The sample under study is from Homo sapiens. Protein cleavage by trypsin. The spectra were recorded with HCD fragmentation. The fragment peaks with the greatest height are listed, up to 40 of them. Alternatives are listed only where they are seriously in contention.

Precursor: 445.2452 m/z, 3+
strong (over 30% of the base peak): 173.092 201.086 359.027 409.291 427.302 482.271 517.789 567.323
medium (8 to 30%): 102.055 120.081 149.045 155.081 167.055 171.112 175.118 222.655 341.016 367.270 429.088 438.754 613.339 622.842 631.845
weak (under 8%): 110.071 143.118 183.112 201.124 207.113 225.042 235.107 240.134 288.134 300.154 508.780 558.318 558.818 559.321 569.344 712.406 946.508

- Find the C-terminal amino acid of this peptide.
  The residue is arginine (R).

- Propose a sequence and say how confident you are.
  AEVASFVADRLR, probability 99%

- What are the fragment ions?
  102.055: immonium E | 120.081: immonium F | 143.118: internal VA-CO | 171.112: internal VA | 173.092: a2 | 175.118: y1 | 201.086: b2 | 207.113: internal SF-CO | 222.655: y3 2+ | 235.107: internal SF | 300.154: b3 | 438.754: y7 2+ | 482.271: y8 2+ | 508.780: y9-H2O 2+ | 517.789: y9 2+ | 558.318: y10-H2O 2+ | 558.818: y10-H2O 2+ iso1 | 567.323: y10 2+ | 613.339: y5-NH3 | 622.842: y11-H2O 2+ | 631.845: y11 2+ | 712.406: y6-NH3 | 946.508: y8-NH3

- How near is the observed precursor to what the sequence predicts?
  Referenced to the computed m/z of 445.2456, the error is -0.9 ppm.

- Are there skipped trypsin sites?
  Missed cleavage count: 1; located after R10.

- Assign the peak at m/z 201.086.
  Peak m/z 201.086 -> b2: the first 2 residues (AE), charge 1+.

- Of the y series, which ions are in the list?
  y1, y3, y7, y8, y9, y10 and y11.